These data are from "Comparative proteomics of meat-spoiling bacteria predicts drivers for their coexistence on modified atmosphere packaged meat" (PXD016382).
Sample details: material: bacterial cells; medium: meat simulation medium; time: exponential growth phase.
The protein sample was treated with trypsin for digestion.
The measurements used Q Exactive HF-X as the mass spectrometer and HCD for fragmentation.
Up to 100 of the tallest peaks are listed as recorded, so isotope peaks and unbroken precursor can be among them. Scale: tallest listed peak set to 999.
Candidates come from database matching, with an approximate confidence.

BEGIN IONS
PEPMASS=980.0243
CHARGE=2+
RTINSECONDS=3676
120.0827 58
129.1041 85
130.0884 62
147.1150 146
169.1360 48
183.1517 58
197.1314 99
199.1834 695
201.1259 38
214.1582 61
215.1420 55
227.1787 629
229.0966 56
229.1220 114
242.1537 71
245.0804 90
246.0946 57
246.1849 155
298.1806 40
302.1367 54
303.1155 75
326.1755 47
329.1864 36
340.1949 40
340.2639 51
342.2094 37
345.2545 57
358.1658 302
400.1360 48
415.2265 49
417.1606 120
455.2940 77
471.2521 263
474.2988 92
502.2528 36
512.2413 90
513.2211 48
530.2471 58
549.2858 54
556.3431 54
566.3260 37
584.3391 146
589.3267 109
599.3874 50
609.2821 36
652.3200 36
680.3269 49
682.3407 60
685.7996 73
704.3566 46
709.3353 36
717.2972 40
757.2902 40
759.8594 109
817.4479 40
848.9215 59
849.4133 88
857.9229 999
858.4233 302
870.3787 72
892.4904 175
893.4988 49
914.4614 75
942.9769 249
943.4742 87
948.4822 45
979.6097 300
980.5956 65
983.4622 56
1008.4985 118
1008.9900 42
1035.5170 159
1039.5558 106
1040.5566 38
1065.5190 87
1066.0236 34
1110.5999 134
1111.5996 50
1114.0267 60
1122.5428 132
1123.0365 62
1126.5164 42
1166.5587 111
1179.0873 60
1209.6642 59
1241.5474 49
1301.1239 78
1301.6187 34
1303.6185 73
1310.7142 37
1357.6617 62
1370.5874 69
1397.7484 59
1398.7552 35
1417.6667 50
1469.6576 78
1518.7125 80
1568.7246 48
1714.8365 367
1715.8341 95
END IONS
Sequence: ITEAFSTVAFPLGIYSDK (confidence 90%)
Mods: none
Precursor error: +15.5 ppm
Share of listed intensity explained: 15%
Bond coverage: 11 of 17
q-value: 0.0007
Organism: Brochothrix thermosphacta
Order not shown by the fragments: I1-T2, E3-A4, P11-L12, G13-I14, Y15-D17
Labelled peaks: 147.1150: y1, 512.2413: y4, 682.3407: y6, 892.4904: y8, 1039.5558: y9, 1110.5999: y10, 1209.6642: y11, 1310.7142: y12, 1397.7484: y13, 215.1420: b2, 415.2265: b4, 129.1041: y1-H2O, 130.0884: y1-NH3, 914.4614: y17-H2O++, 197.1314: b2-H2O, 326.1755: b3-H2O, 120.0827: imm(F), 893.4988: y8 13C, 1040.5566: y9 13C, 1111.5996: y10 13C, 1398.7552: y13 13C
Probable second peptide in the scan: LIIDELNNMGIPVTNHMSMLDDEVVK/3 at m/z 980.84, with 227.1787: b2, 246.1849: y2, 340.2639: b3, 345.2545: y3, 455.2940: b4, 474.2988: y4, 584.3391: b5, 589.3267: y5, 704.3566: y6, 948.4822: y8, 1035.5170: y9, 1166.5587: y10, 1303.6185: y11, 1417.6667: y12, 1518.7125: y13, 1714.8365: y15